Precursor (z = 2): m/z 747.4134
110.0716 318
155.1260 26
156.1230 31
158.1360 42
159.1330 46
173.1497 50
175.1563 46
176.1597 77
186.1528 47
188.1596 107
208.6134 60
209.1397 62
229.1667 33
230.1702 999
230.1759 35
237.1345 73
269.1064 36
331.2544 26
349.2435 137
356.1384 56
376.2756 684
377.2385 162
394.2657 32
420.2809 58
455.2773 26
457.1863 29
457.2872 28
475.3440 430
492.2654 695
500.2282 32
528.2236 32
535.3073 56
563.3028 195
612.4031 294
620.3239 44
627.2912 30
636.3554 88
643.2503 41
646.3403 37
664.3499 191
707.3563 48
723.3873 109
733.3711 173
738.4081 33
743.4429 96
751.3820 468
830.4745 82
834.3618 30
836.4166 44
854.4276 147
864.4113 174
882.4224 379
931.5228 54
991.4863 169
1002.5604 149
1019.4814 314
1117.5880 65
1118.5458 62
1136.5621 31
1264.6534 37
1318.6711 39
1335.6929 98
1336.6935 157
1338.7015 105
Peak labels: y1+ (376.2756), y2+ (475.3440), y3+ (612.4031), y4+ (743.4429), y5+ (830.4745), y6+ (931.5228), y7+ (1002.5604), y8+ (1117.5880), b1+ (377.2385), b2+ (492.2654), b3+ (563.3028), b4+ (664.3499), b5+ (751.3820), b6+ (882.4224), b7+ (1019.4814), b8+ (1118.5458), b4-H2O+ (646.3403), b5-H2O+ (733.3711), b6-H2O+ (864.4113), a1+ (349.2435), a3+ (535.3073), a4+ (636.3554), a5+ (723.3873), a6+ (854.4276), a7+ (991.4863), precursor-H2O++ (738.4081), int HV-CO (209.1397), int HV (237.1345), int MH (269.1064), int SMH (356.1384), int TSMH (457.1863), imm(H) (110.0716), whole tag (230.1702)
Plausible peptides:
  (+229.16)-FDATSMHVK(+229.16) (0.99)
PTMs: a TMT 6/10/11-plex tag on the N-terminus and a TMT 6/10/11-plex tag on K9
Formula: C61[13C]8H110N14[15N]2O18S
Calculated monoisotopic mass: 1492.8114 Da
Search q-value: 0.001
Protein: Villin-1 (VIL1, P09327)
Taxon: Homo sapiens
Neutral mass: 1492.812 Da
Stretches of unproven order: none

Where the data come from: The sample was prepared from Homo sapiens. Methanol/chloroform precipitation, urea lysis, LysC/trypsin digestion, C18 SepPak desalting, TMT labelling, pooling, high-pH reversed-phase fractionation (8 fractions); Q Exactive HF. The sample: run type: fraction series; material: cells; fraction: 7. Proteins were cut into peptides with trypsin. MS/MS on Q Exactive HF, fragmentation by HCD.